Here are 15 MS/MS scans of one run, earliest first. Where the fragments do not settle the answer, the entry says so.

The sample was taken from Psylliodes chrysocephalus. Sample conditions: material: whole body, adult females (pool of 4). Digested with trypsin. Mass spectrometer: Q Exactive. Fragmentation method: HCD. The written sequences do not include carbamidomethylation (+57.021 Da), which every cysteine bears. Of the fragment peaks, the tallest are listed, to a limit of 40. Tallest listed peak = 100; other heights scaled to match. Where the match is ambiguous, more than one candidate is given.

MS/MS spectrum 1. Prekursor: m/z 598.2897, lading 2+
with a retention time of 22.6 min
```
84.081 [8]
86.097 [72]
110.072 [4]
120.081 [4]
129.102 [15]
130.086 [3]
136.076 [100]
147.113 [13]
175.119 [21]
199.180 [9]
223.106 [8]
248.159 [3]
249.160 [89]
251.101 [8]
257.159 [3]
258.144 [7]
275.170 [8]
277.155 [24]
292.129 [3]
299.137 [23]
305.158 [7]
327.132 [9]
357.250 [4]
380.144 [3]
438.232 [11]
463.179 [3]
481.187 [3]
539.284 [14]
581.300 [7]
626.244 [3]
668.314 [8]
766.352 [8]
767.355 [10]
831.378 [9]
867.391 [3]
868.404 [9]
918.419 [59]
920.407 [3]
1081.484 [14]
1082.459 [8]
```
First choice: IYSYETYQK as its M+1 isotope, probability 99%
Formula: C56H79N11O18 | Theoretical neutral mass: 1193.5605 Da | Bond coverage: 8 of 8 | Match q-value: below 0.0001
Ions assigned: 147.113: y1; 275.170: y2; 438.232: y3; 539.284: y4; 668.314: y5; 831.378: y6; 918.419: y7; 1081.484: y8; 277.155: b2; 920.407: b7; 129.102: y1-H2O; 130.086: y1-NH3; 257.159: y2-H2O; 258.144: y2-NH3; 249.160: a2; 223.106: internal YS-CO; 251.101: internal YS; 292.129: internal YQ; 380.144: internal SYE; 84.081: immonium K-NH3; 86.097: immonium L/I; 136.076: immonium Y

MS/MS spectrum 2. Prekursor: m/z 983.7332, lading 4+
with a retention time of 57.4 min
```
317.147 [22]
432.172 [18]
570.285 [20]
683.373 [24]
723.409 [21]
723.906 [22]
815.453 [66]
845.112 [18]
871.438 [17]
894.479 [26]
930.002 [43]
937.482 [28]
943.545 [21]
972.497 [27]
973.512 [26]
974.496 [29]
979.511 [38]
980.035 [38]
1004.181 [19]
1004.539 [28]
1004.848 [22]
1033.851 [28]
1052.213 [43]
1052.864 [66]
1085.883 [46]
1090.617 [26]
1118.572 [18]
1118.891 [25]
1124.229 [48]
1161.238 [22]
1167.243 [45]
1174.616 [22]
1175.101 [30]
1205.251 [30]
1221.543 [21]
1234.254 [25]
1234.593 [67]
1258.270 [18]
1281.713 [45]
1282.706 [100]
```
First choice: SAASDQDTGSTVNYGKDQFVANLDVQQFKPEEITVK as its M+2 isotope, probability 85%
Formula: C170H265N45O62 | Theoretical neutral mass: 3928.8967 Da | Bond coverage: 16 of 35 | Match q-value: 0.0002 | From protein: SHSP domain-containing protein (PSYICH_LOCUS12577, A0A9P0D5B1) | Protein positions: 61-96
Ions assigned: 815.453: y7; 943.545: y8; 1090.617: y9; 723.409: y12(2+); 894.479: y15(2+); 930.002: y16(2+); 1174.616: y20(2+); 845.112: y22(3+); 937.482: y24(3+); 1004.181: y26(3+); 1052.213: y28(3+); 1085.883: y29(3+); 1124.229: y30(3+); 1205.251: y32(3+); 1234.254: y33(3+); 317.147: b4; 432.172: b5; 723.906: y12(2+)+i; 1234.593: y33(3+)+i

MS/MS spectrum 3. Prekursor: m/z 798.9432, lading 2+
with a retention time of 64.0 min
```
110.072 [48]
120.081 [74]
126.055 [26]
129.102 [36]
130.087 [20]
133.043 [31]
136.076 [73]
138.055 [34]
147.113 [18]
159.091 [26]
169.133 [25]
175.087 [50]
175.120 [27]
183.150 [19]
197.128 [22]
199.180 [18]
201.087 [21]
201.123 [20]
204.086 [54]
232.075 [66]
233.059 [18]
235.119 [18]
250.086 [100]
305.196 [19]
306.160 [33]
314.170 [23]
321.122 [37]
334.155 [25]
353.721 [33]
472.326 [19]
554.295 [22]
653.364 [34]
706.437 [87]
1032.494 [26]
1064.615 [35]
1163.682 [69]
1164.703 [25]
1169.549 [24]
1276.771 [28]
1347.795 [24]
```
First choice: KPNLILNVDGVIACA, probability 90%
Formula: C70H121N19O21S | Theoretical neutral mass: 1595.8705 Da | Precursor mass error: +0.8 ppm | Bond coverage: 4 of 14 | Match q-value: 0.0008 | From protein: ATP-citrate synthase (PSYICH_LOCUS3022, A0A9P0CK62) | Protein positions: 1016-1030
Ions assigned: 250.086: y2; 321.122: y3; 1064.615: b10; 1163.682: b11; 1276.771: b12; 1347.795: b13; 232.075: y2-H2O; 133.043: immonium C(cam)

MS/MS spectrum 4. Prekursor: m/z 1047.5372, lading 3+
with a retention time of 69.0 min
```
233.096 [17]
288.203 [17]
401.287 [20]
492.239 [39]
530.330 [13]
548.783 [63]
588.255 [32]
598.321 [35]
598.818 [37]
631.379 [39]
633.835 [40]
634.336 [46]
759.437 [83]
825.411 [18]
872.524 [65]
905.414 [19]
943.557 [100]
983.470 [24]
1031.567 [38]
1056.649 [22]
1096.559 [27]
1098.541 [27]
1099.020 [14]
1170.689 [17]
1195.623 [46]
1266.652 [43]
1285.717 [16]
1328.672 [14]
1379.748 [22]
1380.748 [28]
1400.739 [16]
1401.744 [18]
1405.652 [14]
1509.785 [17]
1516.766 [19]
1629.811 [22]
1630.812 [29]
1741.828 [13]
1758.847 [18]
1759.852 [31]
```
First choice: ACEARPGLQLVAIENDDDNLAIQTELIR as its M+3 isotope, probability 98%
Formula: C132H221N39O47S | Theoretical neutral mass: 3136.5823 Da | Bond coverage: 18 of 27 | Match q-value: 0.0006 | From protein: C-type lectin domain-containing protein (PSYICH_LOCUS8948, A0A9P0CTI3) | Protein positions: 52-79
Ions assigned: 288.203: y2; 401.287: y3; 530.330: y4; 631.379: y5; 759.437: y6; 872.524: y7; 943.557: y8; 1056.649: y9; 1170.689: y10; 1285.717: y11; 1400.739: y12; 1629.811: y14; 1758.847: y15; 588.255: b5; 983.470: b9; 492.239: b9(2+); 1096.559: b10; 548.783: b10(2+); 1195.623: b11; 598.321: b11(2+); 1266.652: b12; 633.835: b12(2+); 1379.748: b13; 1741.828: y15-NH3; 1380.748: y25-NH3(2+); 598.818: b11(2+)+i; 634.336: b12(2+)+i; 1401.744: y12+i; 1630.812: y14+i; 1759.852: y15+i

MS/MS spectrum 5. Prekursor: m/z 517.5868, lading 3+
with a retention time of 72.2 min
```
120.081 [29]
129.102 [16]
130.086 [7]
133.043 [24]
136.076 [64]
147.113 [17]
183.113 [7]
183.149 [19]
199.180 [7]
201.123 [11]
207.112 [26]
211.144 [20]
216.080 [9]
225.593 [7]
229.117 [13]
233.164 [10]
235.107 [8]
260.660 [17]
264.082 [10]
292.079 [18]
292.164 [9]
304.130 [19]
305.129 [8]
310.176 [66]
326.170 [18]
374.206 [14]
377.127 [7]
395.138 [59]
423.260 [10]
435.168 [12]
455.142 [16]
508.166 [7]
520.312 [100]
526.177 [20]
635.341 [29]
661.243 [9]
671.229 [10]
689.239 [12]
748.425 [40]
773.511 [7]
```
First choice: SFCMYILDPIYK as its M+1 isotope, probability 99%
Formula: C73H108N14O19S2 | Theoretical neutral mass: 1548.7357 Da | Bond coverage: 10 of 11 | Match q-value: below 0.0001 | From protein: Tr-type G domain-containing protein (PSYICH_LOCUS7220, A0A9P0CXX5) | Protein positions: 274-285
Ions assigned: 147.113: y1; 310.176: y2; 423.260: y3; 520.312: y4; 260.660: y4(2+); 635.341: y5; 748.425: y6; 235.107: b2; 395.138: b3; 526.177: b4; 689.239: b5; 129.102: y1-H2O; 130.086: y1-NH3; 292.164: y2-H2O; 377.127: b3-H2O; 508.166: b4-H2O; 671.229: b5-H2O; 207.112: a2; 661.243: a5; 183.149: internal PI-CO; 201.123: internal LD-CO; 211.144: internal PI; 229.117: internal LD; 264.082: internal CM-CO; 292.079: internal CM; 326.170: internal LDP; 374.206: internal PIY; 455.142: internal CMY; 120.081: immonium F; 133.043: immonium C(cam); 136.076: immonium Y

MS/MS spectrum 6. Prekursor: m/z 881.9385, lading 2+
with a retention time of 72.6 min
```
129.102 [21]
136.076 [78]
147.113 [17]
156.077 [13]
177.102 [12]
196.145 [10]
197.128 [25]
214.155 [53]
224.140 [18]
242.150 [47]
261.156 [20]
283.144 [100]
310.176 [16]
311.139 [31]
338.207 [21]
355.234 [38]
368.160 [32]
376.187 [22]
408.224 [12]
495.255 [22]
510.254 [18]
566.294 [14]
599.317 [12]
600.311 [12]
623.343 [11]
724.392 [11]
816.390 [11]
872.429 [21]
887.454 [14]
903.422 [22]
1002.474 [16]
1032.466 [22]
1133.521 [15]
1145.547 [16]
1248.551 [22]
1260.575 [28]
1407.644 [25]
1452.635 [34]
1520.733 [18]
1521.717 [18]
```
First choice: QLLFDLESSYASFNK as its M+1 isotope, probability 99%
Formula: C81H120N18O26 | Theoretical neutral mass: 1760.8621 Da | Bond coverage: 12 of 14 | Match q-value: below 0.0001 | From protein: Vacuolar protein sorting-associated protein 28 homolog (PSYICH_LOCUS11564, A0A9P0GJD0) | Protein positions: 194-208
Ions assigned: 147.113: y1; 261.156: y2; 408.224: y3; 495.255: y4; 566.294: y5; 816.390: y7; 903.422: y8; 1032.466: y9; 1145.547: y10; 1260.575: y11; 1407.644: y12; 1520.733: y13; 242.150: b2; 355.234: b3; 129.102: y1-H2O; 224.140: b2-H2O; 338.207: b3-NH3; 599.317: b5-H2O; 214.155: a2; 872.429: precursor-H2O(2+); 376.187: internal LFD; 136.076: immonium Y

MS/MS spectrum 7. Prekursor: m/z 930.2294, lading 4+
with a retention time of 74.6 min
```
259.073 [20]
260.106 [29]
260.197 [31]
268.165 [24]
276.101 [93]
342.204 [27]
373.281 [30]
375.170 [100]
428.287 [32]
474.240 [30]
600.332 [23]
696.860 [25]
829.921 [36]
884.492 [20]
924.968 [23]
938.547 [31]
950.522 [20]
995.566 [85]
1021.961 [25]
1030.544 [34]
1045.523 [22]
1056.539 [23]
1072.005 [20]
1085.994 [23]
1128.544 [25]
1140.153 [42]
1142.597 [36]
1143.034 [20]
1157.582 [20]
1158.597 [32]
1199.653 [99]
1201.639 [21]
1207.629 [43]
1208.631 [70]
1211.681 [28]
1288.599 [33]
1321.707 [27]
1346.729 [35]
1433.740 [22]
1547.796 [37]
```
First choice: M(ox)QVVTDLLEIKEENPIMGINSFGFGGSNAHVIIK as its M+1 isotope, probability 80%; M(ox)QVVTDLLEIKEEN(deam)PIMGINSFGFGGSNAHVIIK, probability 5%
The extra dalton could be deamidation or an isotope peak.
From protein: Uncharacterized protein (PSYICH_LOCUS4384, A0A9P0CR35) | Protein positions: 395-428
Ions assigned, taking the likeliest candidate: 260.197: y2; 373.281: y3; 938.547: y9; 995.566: y10; 1199.653: y12; 600.332: y12(2+); 1346.729: y13; 1433.740: y14; 1547.796: y15; 924.968: y18(2+); 276.101: b2; 375.170: b3; 474.240: b4; 1045.523: b9; 1158.597: b10; 829.921: b14(2+); 1142.597: b20(2+); 259.073: b2-NH3; 342.204: internal DLL

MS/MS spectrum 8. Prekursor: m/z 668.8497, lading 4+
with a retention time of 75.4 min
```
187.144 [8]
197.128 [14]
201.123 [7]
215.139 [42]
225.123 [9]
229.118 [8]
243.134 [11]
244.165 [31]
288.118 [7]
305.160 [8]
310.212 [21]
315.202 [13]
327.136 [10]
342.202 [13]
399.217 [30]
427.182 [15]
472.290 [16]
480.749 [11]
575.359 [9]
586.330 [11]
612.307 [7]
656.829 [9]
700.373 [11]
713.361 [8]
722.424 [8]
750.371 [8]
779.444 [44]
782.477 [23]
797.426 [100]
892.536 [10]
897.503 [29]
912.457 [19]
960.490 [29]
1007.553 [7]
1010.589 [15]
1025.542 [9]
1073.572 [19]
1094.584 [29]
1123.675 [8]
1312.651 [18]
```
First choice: YELHAVQALSEAWVLYPNNPLSR as its M+2 isotope, probability 90%
Formula: C123H184N32O35 | Theoretical neutral mass: 2669.3602 Da | Bond coverage: 10 of 22 | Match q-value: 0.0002 | From protein: Uncharacterized protein (PSYICH_LOCUS10589, A0A9P0D3H4) | Protein positions: 36-58
Ions assigned: 472.290: y4; 586.330: y5; 700.373: y6; 797.426: y7; 399.217: y7(2+); 960.490: y8; 480.749: y8(2+); 1073.572: y9; 713.361: b6; 912.457: b8; 1025.542: b9; 1312.651: b12; 656.829: b12(2+); 612.307: b11-H2O(2+); 201.123: internal LS; 215.139: internal EL-CO; 225.123: internal EL-H2O; 243.134: internal EL; 288.118: internal SEA

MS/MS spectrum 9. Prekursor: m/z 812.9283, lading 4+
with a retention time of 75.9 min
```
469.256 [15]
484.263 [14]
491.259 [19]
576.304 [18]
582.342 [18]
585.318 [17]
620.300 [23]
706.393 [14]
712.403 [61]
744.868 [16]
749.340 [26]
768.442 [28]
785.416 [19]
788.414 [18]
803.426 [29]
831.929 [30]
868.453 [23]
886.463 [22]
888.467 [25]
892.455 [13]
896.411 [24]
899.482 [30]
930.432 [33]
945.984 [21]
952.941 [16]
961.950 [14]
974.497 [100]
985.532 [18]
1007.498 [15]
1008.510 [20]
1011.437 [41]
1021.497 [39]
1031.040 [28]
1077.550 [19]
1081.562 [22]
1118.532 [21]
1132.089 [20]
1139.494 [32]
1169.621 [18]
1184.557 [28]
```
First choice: KDVGNGTITVTTIGDLSSIDWIERPFEGVK as its M+1 isotope, probability 90%
Formula: C144H231N37O48 | Theoretical neutral mass: 3246.6772 Da | Bond coverage: 10 of 29 | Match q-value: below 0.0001 | From protein: Fatty acid synthase (PSYICH_LOCUS3221, A0A9P0G9W7) | Protein positions: 1361-1390
Ions assigned: 788.414: y13(2+); 831.929: y14(2+); 888.467: y15(2+); 945.984: y16(2+); 974.497: y17(2+); 1031.040: y18(2+); 1081.562: y19(2+); 1132.089: y20(2+); 785.416: b8; 886.463: b9; 985.532: b10; 868.453: b9-H2O; 484.263: b10-H2O(2+); 1169.621: b12-H2O; 585.318: b12-H2O(2+)

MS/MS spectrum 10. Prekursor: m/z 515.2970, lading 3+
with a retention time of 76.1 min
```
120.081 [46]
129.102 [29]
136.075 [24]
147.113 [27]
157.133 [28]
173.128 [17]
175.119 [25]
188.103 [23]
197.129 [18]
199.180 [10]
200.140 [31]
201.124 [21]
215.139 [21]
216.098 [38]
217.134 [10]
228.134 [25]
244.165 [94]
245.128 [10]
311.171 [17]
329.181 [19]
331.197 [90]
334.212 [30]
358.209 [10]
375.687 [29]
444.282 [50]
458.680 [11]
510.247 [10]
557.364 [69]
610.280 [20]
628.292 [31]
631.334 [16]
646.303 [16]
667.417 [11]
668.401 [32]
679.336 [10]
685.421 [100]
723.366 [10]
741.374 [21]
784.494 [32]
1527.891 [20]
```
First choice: NTLTESLVQILSPK as its M+1 isotope, probability 99%
Formula: C68H119N17O23 | Theoretical neutral mass: 1541.8665 Da | Bond coverage: 10 of 13 | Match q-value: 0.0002 | From protein: SRP54-type proteins GTP-binding domain-containing protein (PSYICH_LOCUS11466, A0A9P0D5N0) | Protein positions: 376-389
Ions assigned: 147.113: y1; 244.165: y2; 331.197: y3; 444.282: y4; 557.364: y5; 685.421: y6; 784.494: y7; 216.098: b2; 329.181: b3; 646.303: b6; 129.102: y1-H2O; 667.417: y6-H2O; 668.401: y6-NH3; 334.212: y6-H2O(2+); 311.171: b3-H2O; 628.292: b6-H2O; 741.374: b7-H2O; 188.103: a2; 173.128: internal SL-CO; 197.129: internal TL-H2O; 200.140: internal VQ-CO; 201.124: internal SL; 215.139: internal TL; 228.134: internal VQ

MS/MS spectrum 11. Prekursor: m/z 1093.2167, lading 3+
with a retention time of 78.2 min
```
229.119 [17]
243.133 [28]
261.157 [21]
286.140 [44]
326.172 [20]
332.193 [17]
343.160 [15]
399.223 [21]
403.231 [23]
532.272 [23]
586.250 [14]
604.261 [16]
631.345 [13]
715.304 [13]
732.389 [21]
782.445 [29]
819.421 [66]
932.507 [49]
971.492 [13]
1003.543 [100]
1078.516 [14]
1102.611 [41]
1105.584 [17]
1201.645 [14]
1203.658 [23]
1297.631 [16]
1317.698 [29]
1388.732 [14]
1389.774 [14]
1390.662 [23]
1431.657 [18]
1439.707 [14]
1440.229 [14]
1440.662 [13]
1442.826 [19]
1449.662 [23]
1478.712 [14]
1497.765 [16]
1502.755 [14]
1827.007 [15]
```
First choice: DIGIVNASANGMGLLSNFGPQDWHPAPQEIK as its M+1 isotope, probability 55%
Ions assigned: 782.445: y7; 1105.584: y9; 1502.755: y13; 1297.631: y24(2+); 1439.707: y27(2+); 229.119: b2; 286.140: b3; 399.223: b4

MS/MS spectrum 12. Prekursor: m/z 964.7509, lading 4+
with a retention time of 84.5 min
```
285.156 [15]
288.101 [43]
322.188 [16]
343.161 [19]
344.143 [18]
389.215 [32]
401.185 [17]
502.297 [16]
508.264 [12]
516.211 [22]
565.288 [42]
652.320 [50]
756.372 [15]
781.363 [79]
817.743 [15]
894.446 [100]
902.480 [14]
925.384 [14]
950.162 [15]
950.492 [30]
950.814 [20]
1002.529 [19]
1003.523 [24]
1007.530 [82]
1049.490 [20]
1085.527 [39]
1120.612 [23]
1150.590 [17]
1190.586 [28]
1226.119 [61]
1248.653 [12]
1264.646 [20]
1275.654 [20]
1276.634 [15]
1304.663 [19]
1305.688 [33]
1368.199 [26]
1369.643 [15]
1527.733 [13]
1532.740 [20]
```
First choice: DVEFSDTVRPICLPKPGEEPLAVGQLLIESGWFR as its M+1 isotope, probability 99%
Formula: C175H272N44O52S | Theoretical neutral mass: 3853.9713 Da | Bond coverage: 16 of 33 | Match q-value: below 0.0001 | From protein: CLIP domain-containing serine protease (PSYICH_LOCUS7496, A0A9P0CQC8) | Protein positions: 228-261
Ions assigned: 322.188: y2; 508.264: y3; 565.288: y4; 652.320: y5; 781.363: y6; 894.446: y7; 1007.530: y8; 1120.612: y9; 1305.688: y11; 344.143: b3; 1049.490: b9; 1532.740: b13; 1085.527: b19(2+); 756.372: b20(3+); 1190.586: b21(2+); 1226.119: b22(2+); 817.743: b22(3+); 1275.654: b23(2+); 1368.199: b25(2+); 950.162: b26(3+); 285.156: internal VGQ; 950.492: b26(3+)+i

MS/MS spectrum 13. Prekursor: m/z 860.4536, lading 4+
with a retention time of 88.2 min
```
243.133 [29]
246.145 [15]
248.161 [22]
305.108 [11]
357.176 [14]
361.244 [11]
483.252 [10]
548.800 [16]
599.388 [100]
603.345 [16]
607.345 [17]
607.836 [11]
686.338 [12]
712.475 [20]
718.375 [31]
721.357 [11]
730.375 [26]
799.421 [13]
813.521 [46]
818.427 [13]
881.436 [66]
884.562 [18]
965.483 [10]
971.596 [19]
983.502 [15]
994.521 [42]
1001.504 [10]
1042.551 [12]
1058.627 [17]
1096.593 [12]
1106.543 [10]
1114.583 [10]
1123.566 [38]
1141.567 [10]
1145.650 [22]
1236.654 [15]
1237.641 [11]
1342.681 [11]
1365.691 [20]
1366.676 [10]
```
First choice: KNPITFINNMSQAIITAFGCASSSATLPLTIR as its M+1 isotope, probability 90%
Formula: C151H249N41O46S2 | Theoretical neutral mass: 3436.7847 Da | Bond coverage: 8 of 31 | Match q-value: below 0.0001 | From protein: Amino acid transporter (PSYICH_LOCUS15318, A0A9P0DFJ9) | Protein positions: 305-336
Ions assigned: 599.388: y5; 712.475: y6; 813.521: y7; 884.562: y8; 971.596: y9; 1058.627: y10; 1145.650: y11; 730.375: b13(2+); 686.338: b12-NH3(2+); 721.357: b13-H2O(2+); 994.521: b18-NH3(2+)

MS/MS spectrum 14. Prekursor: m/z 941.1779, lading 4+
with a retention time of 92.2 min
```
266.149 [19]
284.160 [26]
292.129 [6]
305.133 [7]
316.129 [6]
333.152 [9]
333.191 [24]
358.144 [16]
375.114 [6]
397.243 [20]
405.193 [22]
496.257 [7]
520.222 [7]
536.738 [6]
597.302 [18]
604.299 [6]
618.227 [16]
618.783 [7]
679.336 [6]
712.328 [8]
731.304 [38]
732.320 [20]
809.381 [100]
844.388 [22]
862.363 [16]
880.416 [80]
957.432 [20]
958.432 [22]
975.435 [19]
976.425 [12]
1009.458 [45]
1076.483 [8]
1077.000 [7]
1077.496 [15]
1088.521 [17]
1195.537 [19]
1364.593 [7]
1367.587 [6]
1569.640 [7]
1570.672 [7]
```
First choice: MIPEMMELINNYQPSVLWSDGDWEAPDTYWK as its M+3 isotope, probability 75%; MIPEMMELINN(deam)YQPSVLWSDGDWEAPDTYWK as its M+2 isotope, probability 5%; MIPEMMELIN(deam)NYQPSVLWSDGDWEAPDTYWK as its M+2 isotope, probability 5%
The extra dalton could be deamidation or an isotope peak.
From protein: Putative alpha-L-fucosidase (PSYICH_LOCUS1157, A0A9P0CKU7) | Protein positions: 194-224
Ions assigned, taking the likeliest candidate: 333.191: y2; 496.257: y3; 597.302: y4; 712.328: y5; 809.381: y6; 405.193: y6(2+); 880.416: y7; 1009.458: y8; 1195.537: y9; 1367.587: y11; 1569.640: y13; 1076.483: y18(2+); 975.435: b8; 1088.521: b9; 957.432: b8-H2O; 266.149: internal PSV-H2O; 284.160: internal PSV; 292.129: internal YQ; 316.129: internal WE; 358.144: internal PEM; 375.114: internal SDGD; 397.243: internal PSVL; 618.227: internal PEMME; 731.304: internal PEMMEL; 958.432: b8-H2O+i

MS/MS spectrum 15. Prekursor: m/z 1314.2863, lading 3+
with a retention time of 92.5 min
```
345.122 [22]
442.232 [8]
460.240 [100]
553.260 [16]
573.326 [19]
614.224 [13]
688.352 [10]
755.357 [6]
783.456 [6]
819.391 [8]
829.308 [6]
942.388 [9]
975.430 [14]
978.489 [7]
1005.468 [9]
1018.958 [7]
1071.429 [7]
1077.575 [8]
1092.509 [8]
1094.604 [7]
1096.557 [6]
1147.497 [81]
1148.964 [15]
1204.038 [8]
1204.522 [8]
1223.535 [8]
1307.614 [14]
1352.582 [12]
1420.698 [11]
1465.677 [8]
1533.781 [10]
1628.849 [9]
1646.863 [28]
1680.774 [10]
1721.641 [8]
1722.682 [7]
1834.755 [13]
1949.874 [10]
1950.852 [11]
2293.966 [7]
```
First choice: GPSPVDPNTIVDDLLIPCSPGDSGAIEMSWMDIPSEK as its M+1 isotope, probability 99%
Formula: C170H267N41O60S3 | Theoretical neutral mass: 3938.8264 Da | Bond coverage: 19 of 36 | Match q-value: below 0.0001 | From protein: vesicle-fusing ATPase (PSYICH_LOCUS7546, A0A9P0CSH2) | Protein positions: 359-395
Ions assigned: 460.240: y4; 573.326: y5; 688.352: y6; 819.391: y7; 1005.468: y8; 1092.509: y9; 1223.535: y10; 1352.582: y11; 1465.677: y12; 1680.774: y15; 1949.874: y18; 975.430: y18(2+); 1018.958: y19(2+); 2293.966: y21; 1147.497: y21(2+); 1204.038: y22(2+); 553.260: b6; 978.489: b10; 1077.575: b11; 1307.614: b13; 1420.698: b14; 1533.781: b15; 1646.863: b16; 442.232: y4-H2O; 1628.849: b16-H2O; 345.122: internal PCS; 614.224: internal PCSPGD